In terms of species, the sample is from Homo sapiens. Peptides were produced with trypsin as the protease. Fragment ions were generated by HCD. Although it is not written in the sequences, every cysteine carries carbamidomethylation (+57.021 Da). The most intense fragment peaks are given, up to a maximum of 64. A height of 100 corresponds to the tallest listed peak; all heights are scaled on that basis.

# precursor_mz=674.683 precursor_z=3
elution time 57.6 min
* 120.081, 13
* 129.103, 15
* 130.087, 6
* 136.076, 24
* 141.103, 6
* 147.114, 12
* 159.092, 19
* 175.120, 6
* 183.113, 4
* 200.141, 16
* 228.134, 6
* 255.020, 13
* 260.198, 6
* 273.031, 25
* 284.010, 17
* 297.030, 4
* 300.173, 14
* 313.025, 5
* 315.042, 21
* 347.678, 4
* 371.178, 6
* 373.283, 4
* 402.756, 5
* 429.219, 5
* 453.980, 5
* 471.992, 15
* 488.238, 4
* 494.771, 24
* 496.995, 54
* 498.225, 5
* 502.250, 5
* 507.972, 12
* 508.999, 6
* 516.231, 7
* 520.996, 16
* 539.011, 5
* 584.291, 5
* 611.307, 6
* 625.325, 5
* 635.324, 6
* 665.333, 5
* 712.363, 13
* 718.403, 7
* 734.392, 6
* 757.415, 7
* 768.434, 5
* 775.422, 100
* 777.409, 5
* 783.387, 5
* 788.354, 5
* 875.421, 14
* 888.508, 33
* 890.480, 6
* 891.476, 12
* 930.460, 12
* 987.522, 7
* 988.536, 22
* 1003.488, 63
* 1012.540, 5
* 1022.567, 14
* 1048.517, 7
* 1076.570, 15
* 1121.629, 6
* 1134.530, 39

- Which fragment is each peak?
  m/z 147.114: y1+ +K
m/z 260.198: y2+ +L
m/z 373.283: y3+ +L
m/z 718.403: y6+ +TED
m/z 775.422: y7+ +G
m/z 888.508: y8+ +L
m/z 1076.570: y10+ +GM
m/z 712.363: b7+
m/z 1003.488: b10+ +YAG
m/z 502.250: b10++
m/z 1134.530: b11+ +M
m/z 129.103: y1-H2O+
m/z 130.087: y1-NH3+
m/z 300.173: y5-H2O++
m/z 757.415: y7-H2O+
m/z 347.678: b7-H2O++
m/z 136.076: Y immonium

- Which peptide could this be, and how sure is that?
  KGENPVSYAGMLGTEDLLK (99%)